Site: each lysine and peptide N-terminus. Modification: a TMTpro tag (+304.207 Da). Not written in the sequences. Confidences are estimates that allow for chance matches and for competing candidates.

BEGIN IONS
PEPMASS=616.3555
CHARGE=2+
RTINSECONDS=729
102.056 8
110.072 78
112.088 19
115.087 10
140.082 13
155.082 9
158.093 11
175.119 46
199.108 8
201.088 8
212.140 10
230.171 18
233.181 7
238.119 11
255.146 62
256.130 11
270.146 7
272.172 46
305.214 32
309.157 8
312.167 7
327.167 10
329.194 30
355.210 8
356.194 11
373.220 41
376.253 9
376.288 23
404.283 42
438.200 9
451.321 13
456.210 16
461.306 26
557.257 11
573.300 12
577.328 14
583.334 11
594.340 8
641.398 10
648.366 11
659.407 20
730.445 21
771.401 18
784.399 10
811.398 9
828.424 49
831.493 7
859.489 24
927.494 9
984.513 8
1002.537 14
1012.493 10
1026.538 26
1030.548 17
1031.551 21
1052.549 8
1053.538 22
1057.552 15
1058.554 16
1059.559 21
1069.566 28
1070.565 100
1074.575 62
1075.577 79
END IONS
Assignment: VGPTAETPR [firm]
Formula: C47[13C]7H91N13[15N]2O17
Calculated monoisotopic mass: 1230.6893 Da
Explained intensity: 43%
Bonds covered: 7 of 8
From protein: Coagulation factor X (F10, O88947)
Measured neutral mass: 1230.696 Da
Annotated peaks: 102.056 = immonium E | 112.088 = immonium R-NH3 | 158.093 = y(1)-NH3 | 175.119 = y(1) | 238.119 = GPT-H2O internal | 255.146 = y(2)-NH3 | 256.130 = GPT internal | 270.146 = PTA internal | 272.172 = y(2) | 305.214 = whole tag | 327.167 = GPTA internal | 355.210 = y(3)-H2O | 356.194 = y(3)-NH3 | 373.220 = y(3) | 376.288 = a(1) | 404.283 = b(1) | 461.306 = b(2) | 573.300 = y(5) | 641.398 = b(4)-H2O | 659.407 = b(4) | 730.445 = b(5) | 771.401 = y(7) | 811.398 = y(8)-NH3 | 828.424 = y(8) | 831.493 = a(6) | 859.489 = b(6)

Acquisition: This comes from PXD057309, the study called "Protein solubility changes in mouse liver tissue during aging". Sample source (organism): Mus musculus. The sample: run type: fraction series; material: liver; fraction: 22. Proteins were subjected to digestion with trypsin. MS2 spectra: HCD, acquired on Orbitrap Exploris 480.